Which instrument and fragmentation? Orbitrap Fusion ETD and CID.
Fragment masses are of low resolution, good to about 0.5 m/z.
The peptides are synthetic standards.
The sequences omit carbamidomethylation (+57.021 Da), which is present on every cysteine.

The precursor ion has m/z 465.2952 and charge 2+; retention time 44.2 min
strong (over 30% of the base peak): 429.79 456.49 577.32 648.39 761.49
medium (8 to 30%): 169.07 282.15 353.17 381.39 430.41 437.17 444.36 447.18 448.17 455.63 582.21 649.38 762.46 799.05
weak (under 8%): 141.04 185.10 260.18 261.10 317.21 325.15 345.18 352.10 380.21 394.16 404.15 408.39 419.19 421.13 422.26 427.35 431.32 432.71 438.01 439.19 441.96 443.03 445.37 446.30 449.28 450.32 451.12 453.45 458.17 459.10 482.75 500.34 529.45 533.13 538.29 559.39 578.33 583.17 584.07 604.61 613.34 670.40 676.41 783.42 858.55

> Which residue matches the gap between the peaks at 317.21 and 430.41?
Peak-to-peak difference 113.20; matches leucine or isoleucine (L/I), residue mass 113.08.

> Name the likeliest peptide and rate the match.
{"APIAFLGLK": "firm, 99%"}

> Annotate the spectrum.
{"141.04": "a2", "169.07": "b2", "260.18": "y2", "282.15": "b3", "317.21": "y3", "353.17": "b4", "381.39": "y7^2", "429.79": "y8^2", "430.41": "y4", "431.32": "y4 M+1", "456.49": "prec-H2O^2", "500.34": "b5", "559.39": "y5-H2O", "577.32": "y5", "578.33": "y5 M+1", "613.34": "b6", "648.39": "y6", "649.38": "y6 M+1", "670.40": "b7", "761.49": "y7", "762.46": "y7 M+1", "783.42": "b8", "858.55": "y8"}

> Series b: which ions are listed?
b2, b3, b4, b5, b6, b7 and b8.

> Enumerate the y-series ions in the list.
y2, y3, y4, y5, y6, y7 and y8.